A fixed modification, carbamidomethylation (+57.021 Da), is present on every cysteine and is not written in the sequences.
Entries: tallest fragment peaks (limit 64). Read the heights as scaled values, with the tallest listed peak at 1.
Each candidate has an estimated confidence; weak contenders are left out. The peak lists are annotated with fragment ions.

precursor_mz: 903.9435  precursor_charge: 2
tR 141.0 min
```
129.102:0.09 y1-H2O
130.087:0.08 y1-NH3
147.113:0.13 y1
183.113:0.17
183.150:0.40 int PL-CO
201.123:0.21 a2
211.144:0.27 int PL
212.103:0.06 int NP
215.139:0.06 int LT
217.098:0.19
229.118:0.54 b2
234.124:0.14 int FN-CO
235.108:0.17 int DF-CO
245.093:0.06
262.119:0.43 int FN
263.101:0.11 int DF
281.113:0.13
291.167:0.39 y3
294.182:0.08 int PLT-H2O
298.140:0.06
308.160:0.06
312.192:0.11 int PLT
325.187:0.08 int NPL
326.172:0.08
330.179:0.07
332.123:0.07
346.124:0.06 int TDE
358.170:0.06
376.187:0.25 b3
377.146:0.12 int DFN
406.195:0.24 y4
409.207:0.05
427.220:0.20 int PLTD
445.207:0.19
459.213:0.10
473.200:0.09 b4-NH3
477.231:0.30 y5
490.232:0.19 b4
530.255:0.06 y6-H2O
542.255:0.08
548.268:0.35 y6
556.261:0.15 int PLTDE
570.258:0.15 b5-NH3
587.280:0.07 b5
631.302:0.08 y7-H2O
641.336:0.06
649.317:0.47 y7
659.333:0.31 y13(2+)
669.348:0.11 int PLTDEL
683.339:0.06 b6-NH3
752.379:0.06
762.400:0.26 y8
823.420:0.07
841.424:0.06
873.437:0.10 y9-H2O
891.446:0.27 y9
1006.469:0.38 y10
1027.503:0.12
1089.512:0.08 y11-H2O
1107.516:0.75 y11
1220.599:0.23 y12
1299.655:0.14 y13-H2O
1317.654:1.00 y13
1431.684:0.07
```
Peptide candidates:
1. LDFNPLTDELTAADGSK | confident
Formula: C78H123N19O30
Precursor mass error: +2.3 ppm
Protein: Probable aconitate hydratase, mitochondrial (aco-2, P34455)
Organism: Caenorhabditis elegans
Order not fixed by the main ion series: L1-D2, G15-S16

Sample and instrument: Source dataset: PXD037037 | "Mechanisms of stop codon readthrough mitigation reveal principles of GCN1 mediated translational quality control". The study's record names Caenorhabditis elegans and Homo sapiens. The proteins had been digested by trypsin. Mass spectrometer Q Exactive HF, fragmentation HCD.